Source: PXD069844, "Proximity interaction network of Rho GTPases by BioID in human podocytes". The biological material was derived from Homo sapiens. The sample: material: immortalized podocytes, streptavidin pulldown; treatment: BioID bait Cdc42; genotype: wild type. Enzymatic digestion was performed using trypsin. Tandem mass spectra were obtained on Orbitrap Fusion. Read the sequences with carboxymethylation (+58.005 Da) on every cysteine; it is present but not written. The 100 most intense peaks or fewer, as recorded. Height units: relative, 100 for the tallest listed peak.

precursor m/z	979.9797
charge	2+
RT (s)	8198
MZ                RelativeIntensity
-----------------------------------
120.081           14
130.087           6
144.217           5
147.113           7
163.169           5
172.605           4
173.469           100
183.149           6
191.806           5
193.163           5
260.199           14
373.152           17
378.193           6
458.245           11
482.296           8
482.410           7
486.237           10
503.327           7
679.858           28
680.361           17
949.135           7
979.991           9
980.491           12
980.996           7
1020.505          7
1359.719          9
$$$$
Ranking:
- [Gln->pyro-Glu]-QNFIDPLQNLCEKDLK [strong]
Modifications: cyclisation to pyroglutamate on the N-terminus
Formula: C86H135N21O29S
Calculated mass: 1957.9455 Da
Error: -0.3 ppm
Matched intensity: 50%
Bonds covered: 7 of 15
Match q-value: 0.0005
Species: Homo sapiens
Measured neutral mass: 1957.945 Da
Residues whose order the peaks leave open: Q1-F3, P6-Q8, N9-E12, K13-D14
Peaks accounted for: 120.081 is F immonium; 130.087 is y1-NH3; 147.113 is y1; 260.199 is y2; 373.152 is b3; 458.245 is a4; 486.237 is b4; 503.327 is y4; 679.858 is y11^2; 680.361 is y11^2 13C; 979.991 is precursor^2; 980.491 is precursor^2 13C; 980.996 is precursor^2 13C2; 1020.505 is y8